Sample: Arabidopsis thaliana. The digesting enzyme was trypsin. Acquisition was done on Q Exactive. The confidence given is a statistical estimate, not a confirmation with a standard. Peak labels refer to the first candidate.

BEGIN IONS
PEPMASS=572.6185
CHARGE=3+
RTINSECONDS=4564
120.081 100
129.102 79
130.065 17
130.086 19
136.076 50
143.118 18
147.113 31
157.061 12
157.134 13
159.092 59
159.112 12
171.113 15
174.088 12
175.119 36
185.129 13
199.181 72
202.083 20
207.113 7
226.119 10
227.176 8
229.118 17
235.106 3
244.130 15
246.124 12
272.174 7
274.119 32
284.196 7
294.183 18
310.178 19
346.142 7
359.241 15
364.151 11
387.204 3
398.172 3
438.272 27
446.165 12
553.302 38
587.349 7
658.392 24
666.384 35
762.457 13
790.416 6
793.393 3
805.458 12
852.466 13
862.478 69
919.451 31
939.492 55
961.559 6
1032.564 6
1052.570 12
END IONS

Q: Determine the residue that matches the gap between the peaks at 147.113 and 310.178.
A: The spacing of 163.065 matches tyrosine (Y), whose residue mass is 163.063.

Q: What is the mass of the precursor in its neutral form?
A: 1714.834 Da, calculated as (m/z − 1.00728) × 3.

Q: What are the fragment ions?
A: immonium F = 120.081; y1-H2O = 129.102; y1-NH3 = 130.086; immonium Y = 136.076; y1 = 147.113; immonium W = 159.092; a2 = 174.088; b2 = 202.083; int(SF-CO) = 207.113; int(ID) = 229.118; int(SF) = 235.106; int(DK) = 244.130; int(SW-CO) = 246.124; int(SW) = 274.119; y2 = 310.178; int(ISW) = 387.204; y3 = 438.272; y4 = 553.302; y5 = 666.384; y6 = 852.466; y7 = 939.492; y8 = 1052.570

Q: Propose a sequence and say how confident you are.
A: NSNNSFISWIDKYK (prob. 99%)

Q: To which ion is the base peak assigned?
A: The ion immonium F accounts for m/z 120.081: the immonium ion of phenylalanine.

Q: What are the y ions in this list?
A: y1, y2, y3, y4, y5, y6, y7 and y8.